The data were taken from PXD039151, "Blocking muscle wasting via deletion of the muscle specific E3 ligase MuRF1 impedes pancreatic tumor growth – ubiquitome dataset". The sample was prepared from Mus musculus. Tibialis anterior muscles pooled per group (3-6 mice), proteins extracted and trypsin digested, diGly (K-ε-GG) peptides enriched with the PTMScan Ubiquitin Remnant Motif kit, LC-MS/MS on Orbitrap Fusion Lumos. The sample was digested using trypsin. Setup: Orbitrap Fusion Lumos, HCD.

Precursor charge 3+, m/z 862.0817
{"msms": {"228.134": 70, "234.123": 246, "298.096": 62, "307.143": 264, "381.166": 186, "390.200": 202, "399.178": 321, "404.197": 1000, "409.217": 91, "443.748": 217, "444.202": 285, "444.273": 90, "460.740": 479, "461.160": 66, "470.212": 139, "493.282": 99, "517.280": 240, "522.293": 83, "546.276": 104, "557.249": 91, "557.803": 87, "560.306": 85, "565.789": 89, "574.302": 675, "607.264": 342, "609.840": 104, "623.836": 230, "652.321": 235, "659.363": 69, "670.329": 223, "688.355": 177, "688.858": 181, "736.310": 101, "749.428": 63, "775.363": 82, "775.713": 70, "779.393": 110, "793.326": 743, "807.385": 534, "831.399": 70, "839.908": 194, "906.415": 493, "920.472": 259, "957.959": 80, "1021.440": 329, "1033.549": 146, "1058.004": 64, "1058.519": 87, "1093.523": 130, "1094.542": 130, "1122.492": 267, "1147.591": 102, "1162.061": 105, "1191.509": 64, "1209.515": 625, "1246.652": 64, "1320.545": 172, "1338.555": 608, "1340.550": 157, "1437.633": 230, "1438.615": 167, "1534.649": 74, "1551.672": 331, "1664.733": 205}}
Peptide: NFHASIHILNVESTDIGEYHC[+57.0215]K (almost certain)
PTMs: carbamidomethylation on C21
Elemental formula: C113H170N32O36S
Error: +2.2 ppm
Matched intensity: 86%
Backbone bonds with an ion: 19 of 21
Stretches of unproven order: N1-F2, C21-K22
Matched peaks: {"307.143": "y2", "444.202": "y3", "607.264": "y4", "736.310": "y5", "793.326": "y6", "906.415": "y7", "1021.440": "y8", "1122.492": "y9", "1209.515": "y10", "1338.555": "y11", "1437.633": "y12", "1551.672": "y13", "1664.733": "y14", "957.959": "y16^2", "1058.004": "y18^2", "1093.523": "y19^2", "1162.061": "y20^2", "399.178": "b3", "470.212": "b4", "557.249": "b5", "670.329": "b6", "807.385": "b7", "404.197": "b7^2", "920.472": "b8", "460.740": "b8^2", "1033.549": "b9", "517.280": "b9^2", "1147.591": "b10", "574.302": "b10^2", "1246.652": "b11", "623.836": "b11^2", "688.355": "b12^2", "839.908": "b15^2", "1191.509": "y10-18", "1320.545": "y11-18", "1534.649": "y13-17", "381.166": "b3-18", "652.321": "b6-18", "565.789": "b10-17^2", "831.399": "b15-17^2", "234.123": "a2", "779.393": "a7", "228.134": "LN internal", "298.096": "HC[+57.0215] internal", "409.217": "HASI internal", "461.160": "YHC[+57.0215] internal", "688.858": "b12^2+i"}